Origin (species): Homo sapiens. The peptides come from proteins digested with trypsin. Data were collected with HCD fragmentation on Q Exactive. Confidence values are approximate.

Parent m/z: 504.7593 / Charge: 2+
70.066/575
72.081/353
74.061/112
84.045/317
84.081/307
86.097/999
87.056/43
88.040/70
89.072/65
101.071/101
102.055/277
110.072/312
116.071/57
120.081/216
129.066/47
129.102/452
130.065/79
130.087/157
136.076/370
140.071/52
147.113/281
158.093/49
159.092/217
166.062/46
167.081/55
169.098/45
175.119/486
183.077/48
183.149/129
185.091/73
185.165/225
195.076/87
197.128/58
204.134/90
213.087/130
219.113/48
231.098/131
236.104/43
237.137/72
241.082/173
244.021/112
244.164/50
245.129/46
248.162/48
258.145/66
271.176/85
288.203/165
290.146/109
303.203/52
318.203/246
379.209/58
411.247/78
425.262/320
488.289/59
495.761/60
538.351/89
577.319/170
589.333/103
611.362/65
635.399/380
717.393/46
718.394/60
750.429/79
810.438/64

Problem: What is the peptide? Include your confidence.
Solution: EEDPIHLR (confidence 99%)

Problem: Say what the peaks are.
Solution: 70.066 imm P; 84.045 imm E-H2O; 86.097 imm L/I; 88.040 imm D; 102.055 a1; 110.072 imm H; 158.093 y1-NH3; 175.119 y1; 185.091 internal DP-CO; 213.087 internal DP; 231.098 a2; 241.082 b2-H2O; 271.176 y2-NH3; 288.203 y2; 318.203 y5++; 425.262 y3; 538.351 y4; 635.399 y5; 750.429 y6

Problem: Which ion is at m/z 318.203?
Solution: The identity of the m/z 318.203 peak is y5++: the last 5 residues (PIHLR), charge 2+.

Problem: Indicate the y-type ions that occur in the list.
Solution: y1, y2, y3, y4, y5 and y6.

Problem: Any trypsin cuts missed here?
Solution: None.

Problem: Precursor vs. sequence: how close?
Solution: The calculated m/z comes out at 504.7591, for an error of +0.4 ppm.